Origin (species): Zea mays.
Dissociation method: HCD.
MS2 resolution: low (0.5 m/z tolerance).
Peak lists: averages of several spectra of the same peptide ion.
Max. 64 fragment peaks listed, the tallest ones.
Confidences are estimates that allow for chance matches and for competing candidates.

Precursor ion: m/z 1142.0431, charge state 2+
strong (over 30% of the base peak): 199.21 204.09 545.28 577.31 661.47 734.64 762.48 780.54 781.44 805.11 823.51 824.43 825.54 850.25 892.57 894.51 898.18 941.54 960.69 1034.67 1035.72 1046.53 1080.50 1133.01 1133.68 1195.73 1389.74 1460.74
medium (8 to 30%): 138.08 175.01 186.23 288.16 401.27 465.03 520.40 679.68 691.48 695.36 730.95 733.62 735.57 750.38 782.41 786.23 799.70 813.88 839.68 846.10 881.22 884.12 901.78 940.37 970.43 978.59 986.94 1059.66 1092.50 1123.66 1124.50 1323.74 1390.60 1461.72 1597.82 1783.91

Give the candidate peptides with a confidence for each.
ESALVWHHQDADLGFGSSQAK
Confidence in the match: 0.99

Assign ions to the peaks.
199.21 (b2-H2O+), 288.16 (b3+), 401.27 (b4+), 520.40 (y5+), 577.31 (y6+), 695.36 (b12++), 730.95 (y14++), 780.54 (b14++), 781.44 (y8+), 782.41 (y8+ isotope), 799.70 (y15++), 823.51 (b7+), 824.43 (b7+ isotope), 892.57 (y16++), 894.51 (y9+), 960.69 (b8+ or b18-H2O++), 1080.50 (y11+), 1133.01 (parent-H2O++), 1195.73 (y12+), 1323.74 (y13+), 1389.74 (b12+), 1390.60 (b12+ isotope), 1460.74 (y14+), 1461.72 (y14+ isotope), 1597.82 (y15+), 1783.91 (y16+)

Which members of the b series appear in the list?
b3, b4, b7, b12 and b14.

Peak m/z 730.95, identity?
m/z 730.95 is labelled y14++, which refers to the last 14 residues (HQDADLGFGSSQAK), charge 2+.